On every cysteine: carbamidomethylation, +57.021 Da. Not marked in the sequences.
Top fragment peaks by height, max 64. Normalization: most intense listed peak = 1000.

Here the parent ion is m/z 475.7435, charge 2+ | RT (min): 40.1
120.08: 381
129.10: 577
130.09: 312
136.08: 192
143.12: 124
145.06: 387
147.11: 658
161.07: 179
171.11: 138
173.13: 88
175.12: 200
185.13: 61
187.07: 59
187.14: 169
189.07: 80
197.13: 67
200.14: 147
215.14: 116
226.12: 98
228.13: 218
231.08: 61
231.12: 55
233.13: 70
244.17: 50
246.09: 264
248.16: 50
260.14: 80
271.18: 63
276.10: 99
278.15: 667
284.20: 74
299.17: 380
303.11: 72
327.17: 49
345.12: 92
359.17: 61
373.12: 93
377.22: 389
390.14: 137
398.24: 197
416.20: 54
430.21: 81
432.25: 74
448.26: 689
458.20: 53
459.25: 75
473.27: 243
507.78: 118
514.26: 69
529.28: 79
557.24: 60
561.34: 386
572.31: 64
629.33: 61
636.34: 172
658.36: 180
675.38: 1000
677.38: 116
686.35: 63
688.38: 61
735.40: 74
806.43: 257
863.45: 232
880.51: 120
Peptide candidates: {"SGMNIAVMK": "99%"}
Modifications: none | Molecular formula: C39H71N11O12S2 | Theoretical neutral mass: 949.4725 Da | Precursor error: -0.1 ppm | From protein: C1q domain-containing protein (LOC127368403, A0A8C4E9R9) | Location: 115-123 | Taxon: Dicentrarchus labrax | Measured neutral mass: 949.472 Da | Order taken from the database: none
Fragment annotation:
120.08: 381 = unknown
129.10: 577 = y_1-H2O
130.09: 312 = y_1-NH3
136.08: 192 = unknown
143.12: 124 = internal AV-CO
145.06: 387 = b_2
147.11: 658 = y_1
161.07: 179 = internal GM-CO
171.11: 138 = internal AV
173.13: 88 = unknown
175.12: 200 = unknown
185.13: 61 = internal IA
187.07: 59 = unknown
187.14: 169 = unknown
189.07: 80 = internal GM
197.13: 67 = unknown
200.14: 147 = internal NI-CO
215.14: 116 = unknown
226.12: 98 = unknown
228.13: 218 = internal NI
231.08: 61 = unknown
231.12: 55 = internal VM
233.13: 70 = unknown
244.17: 50 = unknown
246.09: 264 = internal MN
248.16: 50 = unknown
260.14: 80 = y_2-H2O
271.18: 63 = unknown
276.10: 99 = b_3
278.15: 667 = y_2
284.20: 74 = internal IAV
299.17: 380 = internal NIA
303.11: 72 = internal GMN
327.17: 49 = unknown
345.12: 92 = unknown
359.17: 61 = internal MNI
373.12: 93 = b_4-NH3
377.22: 389 = y_3
390.14: 137 = b_4
398.24: 197 = internal NIAV
416.20: 54 = internal GMNI
430.21: 81 = internal MNIA
432.25: 74 = unknown
448.26: 689 = y_4
458.20: 53 = unknown
459.25: 75 = unknown
473.27: 243 = unknown
507.78: 118 = unknown
514.26: 69 = unknown
529.28: 79 = unknown
557.24: 60 = unknown
561.34: 386 = y_5
572.31: 64 = unknown
629.33: 61 = unknown
636.34: 172 = unknown
658.36: 180 = y_6-NH3
675.38: 1000 = y_6
677.38: 116 = unknown
686.35: 63 = unknown
688.38: 61 = unknown
735.40: 74 = unknown
806.43: 257 = y_7
863.45: 232 = y_8
880.51: 120 = unknown

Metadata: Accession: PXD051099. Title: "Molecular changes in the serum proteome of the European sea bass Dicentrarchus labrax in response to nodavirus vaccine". The sample was sourced from Dicentrarchus labrax. Experimental condition: material: blood serum. Enzymatic digestion was performed using trypsin. Spectrometer: Orbitrap Exploris 480.